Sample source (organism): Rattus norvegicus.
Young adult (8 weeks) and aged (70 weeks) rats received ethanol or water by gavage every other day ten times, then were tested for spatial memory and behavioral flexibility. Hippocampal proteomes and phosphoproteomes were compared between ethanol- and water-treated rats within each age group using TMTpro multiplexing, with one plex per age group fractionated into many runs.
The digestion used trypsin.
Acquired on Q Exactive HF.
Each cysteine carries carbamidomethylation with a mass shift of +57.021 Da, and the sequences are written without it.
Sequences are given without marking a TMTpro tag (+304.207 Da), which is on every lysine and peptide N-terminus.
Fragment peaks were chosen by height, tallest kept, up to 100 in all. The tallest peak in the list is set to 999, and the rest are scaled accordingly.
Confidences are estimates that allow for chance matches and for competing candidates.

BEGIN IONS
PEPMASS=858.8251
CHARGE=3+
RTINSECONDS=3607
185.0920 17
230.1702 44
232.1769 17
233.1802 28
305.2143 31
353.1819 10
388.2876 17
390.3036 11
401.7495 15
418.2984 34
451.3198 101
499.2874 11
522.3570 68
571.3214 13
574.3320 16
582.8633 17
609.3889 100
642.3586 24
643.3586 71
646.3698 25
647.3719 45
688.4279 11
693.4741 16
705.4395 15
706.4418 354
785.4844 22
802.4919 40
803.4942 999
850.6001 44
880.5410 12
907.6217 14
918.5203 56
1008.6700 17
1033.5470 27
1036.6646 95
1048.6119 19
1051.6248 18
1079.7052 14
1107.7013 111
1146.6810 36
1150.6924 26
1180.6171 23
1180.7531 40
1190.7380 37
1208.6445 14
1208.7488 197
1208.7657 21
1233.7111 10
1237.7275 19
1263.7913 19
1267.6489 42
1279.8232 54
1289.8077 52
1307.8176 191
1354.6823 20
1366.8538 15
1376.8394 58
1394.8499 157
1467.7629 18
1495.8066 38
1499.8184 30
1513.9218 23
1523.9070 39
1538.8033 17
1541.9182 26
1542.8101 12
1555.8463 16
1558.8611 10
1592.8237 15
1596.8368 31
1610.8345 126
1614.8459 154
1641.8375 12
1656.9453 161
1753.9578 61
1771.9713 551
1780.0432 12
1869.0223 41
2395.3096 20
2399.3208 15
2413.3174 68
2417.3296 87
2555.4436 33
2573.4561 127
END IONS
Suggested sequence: LKGEATVSFDDPPSAK - 99%
Modified residues: only the fixed ones; Elemental formula: C97[13C]21H191N21[15N]6O35; Calculated monoisotopic mass: 2573.4523 Da; Mass error: +0.5 ppm; Intensity explained: 73%
Ions assigned: {"185.0920": "int PS", "305.2143": "cleaved tag", "353.1819": "int PPSA", "390.3036": "a1", "418.2984": "b1", "451.3198": "y1", "522.3570": "y2", "609.3889": "y3", "688.4279": "y4-H2O", "706.4418": "y4", "785.4844": "y5-H2O", "803.4942": "y5", "850.6001": "b2", "907.6217": "b3", "918.5203": "y6", "1008.6700": "a4", "1033.5470": "y7", "1036.6646": "b4", "1079.7052": "a5", "1107.7013": "b5", "1180.6171": "y8", "1180.7531": "a6", "1190.7380": "b6-H2O", "1208.7488": "b6", "1267.6489": "y9", "1279.8232": "a7", "1289.8077": "b7-H2O", "1307.8176": "b7", "1366.8538": "a8", "1376.8394": "b8-H2O", "1394.8499": "b8", "1467.7629": "y11", "1513.9218": "a9", "1523.9070": "b9-H2O", "1538.8033": "y12", "1541.9182": "b9", "1656.9453": "b10", "1753.9578": "b11-H2O", "1771.9713": "b11", "1869.0223": "b12"}